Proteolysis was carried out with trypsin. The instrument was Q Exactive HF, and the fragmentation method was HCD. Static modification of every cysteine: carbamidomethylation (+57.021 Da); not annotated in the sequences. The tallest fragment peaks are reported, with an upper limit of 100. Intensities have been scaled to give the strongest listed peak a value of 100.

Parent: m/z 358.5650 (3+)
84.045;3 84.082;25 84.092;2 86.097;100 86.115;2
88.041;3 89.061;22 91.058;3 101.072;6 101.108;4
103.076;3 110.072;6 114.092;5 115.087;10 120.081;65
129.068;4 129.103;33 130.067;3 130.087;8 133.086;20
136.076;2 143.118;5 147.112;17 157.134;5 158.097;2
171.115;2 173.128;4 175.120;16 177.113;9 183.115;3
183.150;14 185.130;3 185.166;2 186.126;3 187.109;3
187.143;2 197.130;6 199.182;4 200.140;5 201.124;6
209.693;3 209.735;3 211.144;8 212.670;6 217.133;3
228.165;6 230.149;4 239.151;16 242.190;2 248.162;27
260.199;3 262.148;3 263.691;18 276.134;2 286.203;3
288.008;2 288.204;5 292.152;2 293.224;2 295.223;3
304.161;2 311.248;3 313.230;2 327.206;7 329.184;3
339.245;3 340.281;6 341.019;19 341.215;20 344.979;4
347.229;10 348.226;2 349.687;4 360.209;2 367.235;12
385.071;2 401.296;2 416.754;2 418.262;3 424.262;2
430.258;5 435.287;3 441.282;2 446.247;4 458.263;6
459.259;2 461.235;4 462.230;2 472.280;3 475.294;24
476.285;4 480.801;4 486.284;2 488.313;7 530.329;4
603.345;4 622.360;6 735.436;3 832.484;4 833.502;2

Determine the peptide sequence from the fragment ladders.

The 3+ precursor at m/z 358.5650 corresponds to a neutral mass of 1072.673 Da.

Reading from the C-terminal end, the y series starts at water plus a proton (19.018):
y1 147.112: +128.094 = K
y2 248.162: +101.050 = T
y3 347.229: +99.067 = V
y4 418.262: +71.033 = A
y5 475.294: +57.032 = G
y6 622.360: +147.066 = F
y7 735.436: +113.076 = L/I
y8 832.484: +97.048 = P
From: last y ion; to: whole peptide (MH+); difference: 241.20 = a gap (could be K + L/I, in either order)

b series, reading in from the N-terminus, initial value a proton (1.007):
b2 242.190: +241.183 = a gap (could be K + L/I, in either order)
b3 339.245: +97.055 = P

Sequence with mass gaps: <gap 241.183>PLFGAVTK. I and L are not distinguished.

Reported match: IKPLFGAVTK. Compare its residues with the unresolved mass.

241.183 Da is IK, whose residues add up to 241.179.
The peptide's calculated mass is 1072.664 Da.

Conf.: near certain, 99%
Fragment matches:
Imm-K-NH3	84.082
Imm-L/I	86.097
Imm-K	101.108
Imm-F	120.081
y1-H2O	129.103
y1-NH3	130.087
y1	147.112
y4-NH3^2	201.124
y2-H2O	230.149
b2	242.190
y2	248.162
FGA internal	276.134
a3	311.248
GAVT internal	329.184
b3	339.245
y3	347.229
y8^2	416.754
y4	418.262
y5-NH3	458.263
y9-NH3^2	472.280
y5	475.294
y9^2	480.801
y6	622.360
y7	735.436
y8	832.484